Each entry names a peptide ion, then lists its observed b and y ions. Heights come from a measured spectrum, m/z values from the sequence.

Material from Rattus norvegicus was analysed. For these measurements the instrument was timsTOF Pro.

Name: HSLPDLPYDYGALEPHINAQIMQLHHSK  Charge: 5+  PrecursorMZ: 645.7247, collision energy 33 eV
[225.098,49] b2
[338.182,28] b3
[371.204,32] y3
[497.269,34] y8^2
[508.263,9] y4
[519.748,27] b9^2
[550.262,94] b5
[621.347,22] y5
[663.346,100] b6
[665.309,9] b12^2
[710.380,24] y12^2
[749.405,30] y6
[778.909,29] y13^2
[827.436,47] y14^2
[880.446,42] y7
[891.957,32] y15^2
[948.499,4] y16^2
[984.018,11] y17^2
[993.530,26] y8
[1012.528,18] y18^2
[1038.489,31] b9
[1094.060,4] y19^2
[1121.588,32] y9
[1151.573,21] y20^2
[1419.753,10] y12

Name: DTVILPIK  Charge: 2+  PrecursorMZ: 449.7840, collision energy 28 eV
[260.197,23] y2
[316.150,100] b3
[357.250,27] y3
[470.334,48] y4
[583.418,46] y5
[682.486,77] y6

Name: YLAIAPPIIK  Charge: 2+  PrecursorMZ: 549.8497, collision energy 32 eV
[348.192,63] b3
[470.334,100] y4
[532.313,52] b5
[567.386,44] y5
[638.424,56] y6
[751.508,53] y7
[822.545,49] y8
[935.629,62] y9

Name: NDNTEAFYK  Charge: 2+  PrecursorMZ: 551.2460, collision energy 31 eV
[445.168,40] b4
[457.245,34] y3
[528.282,100] y4
[645.247,19] b6
[657.324,30] y5
[758.372,36] y6
[872.415,25] y7
[987.442,27] y8

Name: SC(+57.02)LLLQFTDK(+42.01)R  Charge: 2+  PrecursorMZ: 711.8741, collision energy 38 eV
[248.070,78] b2
[345.224,33] y2
[361.154,42] b3
[460.251,28] y3
[474.238,73] b4
[561.299,51] y4
[587.322,49] b5
[708.367,47] y5
[715.381,13] b6
[836.426,100] y6
[862.449,22] b7
[949.510,25] y7
[963.497,22] b8
[1062.594,24] y8
[1175.678,18] y9

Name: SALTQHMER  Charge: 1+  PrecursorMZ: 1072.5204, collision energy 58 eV
[272.160,100] b3
[373.208,75] b4
[572.261,68] y4
[638.326,86] b6
[700.320,94] y5
[769.366,96] b7
[898.409,54] b8

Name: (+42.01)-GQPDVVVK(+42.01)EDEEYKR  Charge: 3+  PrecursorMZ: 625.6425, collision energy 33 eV
[303.214,10] y2
[362.685,14] y5^2
[466.277,12] y3
[569.772,10] y8^2
[595.320,11] y4
[619.307,12] y9^2
[668.841,8] y10^2
[718.375,20] y11^2
[724.362,10] y5
[775.888,13] y12^2
[824.415,100] y13^2
[839.389,10] y6
[968.432,27] y7
[1138.537,17] y8
[1237.606,12] y9
[1336.674,5] y10